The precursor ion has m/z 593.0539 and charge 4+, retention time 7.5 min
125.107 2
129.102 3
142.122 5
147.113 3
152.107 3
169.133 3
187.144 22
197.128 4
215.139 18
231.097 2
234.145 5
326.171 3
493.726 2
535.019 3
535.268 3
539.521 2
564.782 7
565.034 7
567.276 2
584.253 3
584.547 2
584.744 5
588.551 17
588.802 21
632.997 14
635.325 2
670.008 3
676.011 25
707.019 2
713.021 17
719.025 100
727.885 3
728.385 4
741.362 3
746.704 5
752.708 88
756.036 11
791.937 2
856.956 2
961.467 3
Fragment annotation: 147.113 is y(1); 234.145 is y(2); 635.325 is y(11)^2; 727.885 is y(13)^2; 791.937 is y(14)^2; 632.997 is y(17)^3; 676.011 is y(18)^3; 719.025 is y(19)^3; 539.521 is y(19)^4; 752.708 is y(20)^3; 564.782 is y(20)^4; 215.139 is b(2); 129.102 is y(1)-18; 197.128 is b(2)-18; 326.171 is b(3)-18; 187.144 is a(2); 588.551 is parent-18^4; 588.802 is parent-17^4; 231.097 is internal TE; 565.034 is y(20)^4+i; 728.385 is y(13)^2+i
Candidate: LTEEGQEKGKEQERPPEAVSK
Conf.: 90%
PTMs: none
Theoretical neutral mass: 2368.1870 Da
Mass error: -0.2 ppm
Protein match: Nuclear speckle splicing regulatory protein 1 (NSRP1, Q9H0G5)
Position in protein: 502-522
Organism: Homo sapiens
Precursor neutral mass: 2368.186 Da

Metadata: The sample originates from Homo sapiens. The sample was digested using trypsin. Fragmentation = HCD.